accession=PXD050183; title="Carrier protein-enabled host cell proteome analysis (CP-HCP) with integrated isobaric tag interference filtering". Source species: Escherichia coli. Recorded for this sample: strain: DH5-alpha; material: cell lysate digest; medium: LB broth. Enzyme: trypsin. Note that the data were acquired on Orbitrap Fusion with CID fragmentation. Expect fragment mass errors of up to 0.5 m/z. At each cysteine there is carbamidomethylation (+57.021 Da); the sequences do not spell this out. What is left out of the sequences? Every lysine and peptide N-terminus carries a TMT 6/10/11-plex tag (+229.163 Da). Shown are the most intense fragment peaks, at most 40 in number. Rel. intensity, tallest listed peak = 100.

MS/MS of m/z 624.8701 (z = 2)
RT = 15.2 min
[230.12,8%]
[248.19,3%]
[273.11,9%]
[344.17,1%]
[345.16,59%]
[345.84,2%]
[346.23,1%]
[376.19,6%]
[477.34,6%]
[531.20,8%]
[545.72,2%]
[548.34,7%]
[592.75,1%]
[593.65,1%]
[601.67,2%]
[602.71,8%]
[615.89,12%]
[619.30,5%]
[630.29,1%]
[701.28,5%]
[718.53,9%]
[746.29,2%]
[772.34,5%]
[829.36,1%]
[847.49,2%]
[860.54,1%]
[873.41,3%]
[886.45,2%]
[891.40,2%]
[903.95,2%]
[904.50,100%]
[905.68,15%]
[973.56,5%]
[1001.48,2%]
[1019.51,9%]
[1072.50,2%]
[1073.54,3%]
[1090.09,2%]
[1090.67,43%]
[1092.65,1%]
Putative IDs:
  N[Deamidated]GEVAATK | confident, 98%
Modifications: deamidation on N1; Calculated mass: 1247.7127 Da; Precursor error: +10.4 ppm; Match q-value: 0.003; Observed mass: 1247.726 Da
Ions assigned:
b1+ 345.16
y1+ 376.19
y2+ 477.34
b3+ 531.20
y3+ 548.34
precursor-H2O++ 615.89
y4+ 619.30
b4+ 630.29
b5+ 701.28
y5+ 718.53
b6+ 772.34
b7+ 873.41
y7-H2O+ 886.45
y7+ 904.50
y7+ iso1 905.68